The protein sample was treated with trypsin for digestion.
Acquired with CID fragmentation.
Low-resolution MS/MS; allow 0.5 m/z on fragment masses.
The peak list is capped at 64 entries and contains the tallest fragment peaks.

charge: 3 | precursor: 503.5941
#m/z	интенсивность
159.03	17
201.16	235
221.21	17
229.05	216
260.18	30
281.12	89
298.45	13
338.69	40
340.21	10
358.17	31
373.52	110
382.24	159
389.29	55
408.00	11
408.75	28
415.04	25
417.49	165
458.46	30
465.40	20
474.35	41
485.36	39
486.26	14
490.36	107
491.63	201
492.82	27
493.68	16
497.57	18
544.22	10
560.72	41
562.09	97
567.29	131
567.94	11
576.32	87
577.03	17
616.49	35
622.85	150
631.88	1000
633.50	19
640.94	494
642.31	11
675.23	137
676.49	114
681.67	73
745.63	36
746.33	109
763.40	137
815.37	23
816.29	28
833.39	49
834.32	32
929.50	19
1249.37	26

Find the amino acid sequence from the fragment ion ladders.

Given a precursor m/z of 503.5941 and a charge of 3+, the neutral mass equals 1507.760 Da.

y ions in order from the C-terminus, measured from water plus a proton (19.018):
y2 260.18: +241.16 = a gap that may be K/Q + L/I (this step gives no order)
y3 389.29: +129.11 = E
y4 490.36: +101.07 = T
y5 676.49: +186.13 = W
y6 763.40: +86.91 = S
Difference between MH+ and the last y ion: 745.37 = a gap of unknown composition

Take a proton (1.007) as the start and read the b series from the N-terminus:
b2 229.05: +228.04 = a gap that may be D + L/I, or E + V, or M + P, or N + N (this step gives no order)
b3 358.17: +129.12 = E
b4 415.04: +56.87 = G
b5 562.09: +147.05 = F
b6 675.23: +113.14 = L/I
b7 746.33: +71.10 = A
b8 833.39: +87.06 = S
b? 1249.37: +415.98 = a gap of unknown composition
From the final b ion to the whole peptide (MH+ minus water): 241.39 = a gap that may be K/Q + L/I (this step gives no order)

Combined: [228.04]EGFLASWTE[241.16]. These steps give only the mass of each gap. Any L could be I.

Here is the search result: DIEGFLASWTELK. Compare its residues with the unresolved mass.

DI weighs 228.111, for the gap of 228.04.
LK weighs 241.179, for the gap of 241.16.
The peptide's calculated mass is 1507.756 Da.

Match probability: 99%
Assigned peaks:
- a2, 201.16
- b2, 229.05
- y2, 260.18
- b3, 358.17
- b7++ or y6-H2O++, 373.52
- y6++, 382.24
- y3, 389.29
- b4, 415.04
- b8++ or y7++, 417.49
- y8-H2O++, 465.40
- y8++, 474.35
- y4, 490.36
- b10++, 560.72
- b5, 562.09
- y10-H2O++, 567.29
- y10++, 576.32
- b11-H2O++, 616.49
- y11-H2O++, 631.88
- y11++, 640.94
- b6, 675.23
- y5, 676.49
- b12++, 681.67
- b7, 746.33
- y6, 763.40
- b8-H2O, 815.37
- b8, 833.39
- b11, 1249.37